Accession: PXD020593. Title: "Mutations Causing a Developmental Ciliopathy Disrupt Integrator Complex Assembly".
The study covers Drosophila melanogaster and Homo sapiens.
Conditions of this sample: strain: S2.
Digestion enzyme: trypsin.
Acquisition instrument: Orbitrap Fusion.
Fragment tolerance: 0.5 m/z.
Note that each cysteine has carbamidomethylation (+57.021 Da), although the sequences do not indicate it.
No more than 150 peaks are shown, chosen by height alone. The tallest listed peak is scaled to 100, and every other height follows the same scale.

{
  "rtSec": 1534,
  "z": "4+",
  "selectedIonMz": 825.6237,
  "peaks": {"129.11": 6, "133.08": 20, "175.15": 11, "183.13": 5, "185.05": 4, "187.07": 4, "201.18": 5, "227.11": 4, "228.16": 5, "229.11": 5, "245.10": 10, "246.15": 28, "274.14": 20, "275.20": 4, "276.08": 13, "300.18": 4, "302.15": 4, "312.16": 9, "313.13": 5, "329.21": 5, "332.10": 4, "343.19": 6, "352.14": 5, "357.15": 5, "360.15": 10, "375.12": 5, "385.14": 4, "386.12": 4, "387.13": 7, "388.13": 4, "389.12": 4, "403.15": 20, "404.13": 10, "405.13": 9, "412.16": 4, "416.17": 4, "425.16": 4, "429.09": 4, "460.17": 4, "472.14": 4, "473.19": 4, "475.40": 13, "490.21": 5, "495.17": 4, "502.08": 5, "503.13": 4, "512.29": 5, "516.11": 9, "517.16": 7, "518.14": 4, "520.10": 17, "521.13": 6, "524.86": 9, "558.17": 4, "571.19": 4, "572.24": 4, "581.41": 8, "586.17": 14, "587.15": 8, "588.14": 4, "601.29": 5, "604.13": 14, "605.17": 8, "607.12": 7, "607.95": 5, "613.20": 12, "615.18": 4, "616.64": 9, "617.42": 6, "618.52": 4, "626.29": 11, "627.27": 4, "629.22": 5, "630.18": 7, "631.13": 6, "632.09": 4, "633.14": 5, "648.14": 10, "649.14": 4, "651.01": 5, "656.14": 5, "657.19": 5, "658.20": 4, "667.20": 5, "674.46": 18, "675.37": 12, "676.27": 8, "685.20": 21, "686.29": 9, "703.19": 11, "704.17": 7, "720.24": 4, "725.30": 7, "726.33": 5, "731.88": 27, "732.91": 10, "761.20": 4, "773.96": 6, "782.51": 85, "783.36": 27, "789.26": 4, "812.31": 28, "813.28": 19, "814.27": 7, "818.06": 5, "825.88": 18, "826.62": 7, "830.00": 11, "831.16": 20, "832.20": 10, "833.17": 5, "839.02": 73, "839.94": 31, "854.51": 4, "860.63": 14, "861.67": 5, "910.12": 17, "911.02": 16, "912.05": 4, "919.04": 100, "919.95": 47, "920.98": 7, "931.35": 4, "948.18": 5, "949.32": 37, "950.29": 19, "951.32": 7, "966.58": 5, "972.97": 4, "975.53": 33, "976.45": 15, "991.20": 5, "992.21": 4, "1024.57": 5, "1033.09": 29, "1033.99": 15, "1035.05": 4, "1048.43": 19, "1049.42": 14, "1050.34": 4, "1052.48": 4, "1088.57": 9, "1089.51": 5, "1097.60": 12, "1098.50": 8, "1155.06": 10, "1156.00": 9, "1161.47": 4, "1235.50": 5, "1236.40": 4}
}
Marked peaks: y1 +R at 175.15, y2 +H at 312.16, y3 +I at 425.16, y4 +S at 512.29, y5 +N at 626.29, y6 +V at 725.30, y8 +HS at 949.32, y8²⁺ at 475.40, y9 +V at 1048.43, y9²⁺ at 524.86, y10 +I at 1161.47, y10²⁺ at 581.41, y12²⁺ +DA at 674.46, y14²⁺ +TD at 782.51, y15²⁺ +L at 839.02, y16²⁺ +C at 919.04, y16³⁺ at 613.20, y17²⁺ +L at 975.53, y18²⁺ +D at 1033.09, y19²⁺ +E at 1097.60, y20²⁺ +D at 1155.06, b2 +CL at 274.14, b3 +E at 403.15, b4 +G at 460.17, b6 +GS at 604.13, b7 +V at 703.19, b8 +Q at 831.16, b9 +C at 991.20, b6-H2O at 586.17, b7-H2O at 685.20, a1 at 133.08, a2 at 246.15, y13²⁺ or y19³⁺ at 731.88, y7 or b14²⁺ at 812.31, y5 iso1 at 627.27, b7-H2O iso1 at 686.29, b8 iso1 at 832.20, y8 iso1 at 950.29, y9 iso1 at 1049.42
Proposed sequence: CLEGGSVQCDEDLCLTDDAIVHSVNSIHR (prob. 0.99)
Calculated mass: 3298.4653 Da
Precursor mass error: +0.1 ppm
Intensity explained: 50%
Protein's organism: Drosophila melanogaster
Order not shown by the fragments: C1-L2, G5-S6, T16-D17, D18-A19, H22-S23